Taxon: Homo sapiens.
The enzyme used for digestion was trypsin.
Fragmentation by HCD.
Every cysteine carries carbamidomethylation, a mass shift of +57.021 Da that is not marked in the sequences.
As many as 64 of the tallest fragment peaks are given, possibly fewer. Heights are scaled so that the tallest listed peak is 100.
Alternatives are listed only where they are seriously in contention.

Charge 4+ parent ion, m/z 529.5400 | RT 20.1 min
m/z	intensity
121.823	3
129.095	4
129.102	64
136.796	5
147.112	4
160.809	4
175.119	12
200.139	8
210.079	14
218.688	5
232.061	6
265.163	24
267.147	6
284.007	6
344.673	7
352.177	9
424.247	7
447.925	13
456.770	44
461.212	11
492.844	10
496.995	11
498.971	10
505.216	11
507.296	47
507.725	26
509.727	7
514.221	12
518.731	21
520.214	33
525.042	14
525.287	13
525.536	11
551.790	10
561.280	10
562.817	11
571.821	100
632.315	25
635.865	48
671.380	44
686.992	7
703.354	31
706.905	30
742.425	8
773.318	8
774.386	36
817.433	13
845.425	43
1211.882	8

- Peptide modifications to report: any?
  No, none to report.

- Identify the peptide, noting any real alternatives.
  FREQAAAAKETPASKPTRR
Probability correct: 0.99

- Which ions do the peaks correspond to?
  y1	175.119
int(AK)	200.139
y4^2	265.163
b6^2	352.177
y11^3	424.247
y12^3	447.925
y8^2	456.770
y9^2	507.296
precursor-18^4	525.042
precursor-17^4	525.287
precursor-17^4 iso1	525.536
b10^2	551.790
b4	561.280
y10-18^2	562.817
y10^2	571.821
b5	632.315
y11^2	635.865
y12^2	671.380
b6	703.354
y13^2	706.905
y14^2	742.425
b7	774.386
a8	817.433
b8	845.425

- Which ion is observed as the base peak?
  The ion at m/z 571.821 is y10^2, corresponding to the last 10 residues (ETPASKPTRR), charge 2+.

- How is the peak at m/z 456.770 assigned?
  m/z 456.770 is labelled y8^2, which refers to the last 8 residues (PASKPTRR), charge 2+.